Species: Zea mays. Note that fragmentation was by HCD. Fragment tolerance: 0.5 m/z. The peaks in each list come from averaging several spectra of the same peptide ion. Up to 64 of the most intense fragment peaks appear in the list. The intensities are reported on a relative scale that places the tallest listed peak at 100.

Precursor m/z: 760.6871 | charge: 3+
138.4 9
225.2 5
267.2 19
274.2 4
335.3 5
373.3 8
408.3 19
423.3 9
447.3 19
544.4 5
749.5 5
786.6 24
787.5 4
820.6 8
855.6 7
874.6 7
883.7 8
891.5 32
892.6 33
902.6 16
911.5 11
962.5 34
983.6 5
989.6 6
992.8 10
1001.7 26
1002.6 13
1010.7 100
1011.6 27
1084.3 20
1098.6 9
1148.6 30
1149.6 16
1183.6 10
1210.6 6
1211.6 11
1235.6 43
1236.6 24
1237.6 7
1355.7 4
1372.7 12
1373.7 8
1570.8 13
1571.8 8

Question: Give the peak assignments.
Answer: 373.3 is y(3)-NH3 | 408.3 is b(3) | 447.3 is y(4) | 820.6 is y(15)-H2O++ | 874.6 is y(8)-NH3 | 891.5 is y(8) | 892.6 is y(17)-H2O++ | 962.5 is y(9) | 1001.7 is y(19)-H2O++ or b(19)-NH3++ | 1010.7 is y(19)++ | 1084.3 is y(20)++ | 1148.6 is y(10) | 1149.6 is y(10) iso1 | 1235.6 is y(11) | 1236.6 is y(11) iso1 | 1355.7 is y(12)-NH3 | 1372.7 is y(12) | 1373.7 is y(12) iso1 | 1570.8 is y(14) | 1571.8 is y(14) iso1

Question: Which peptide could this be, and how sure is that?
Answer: IFFAGSSPTHSWASNWGGQDK
Reliability: very high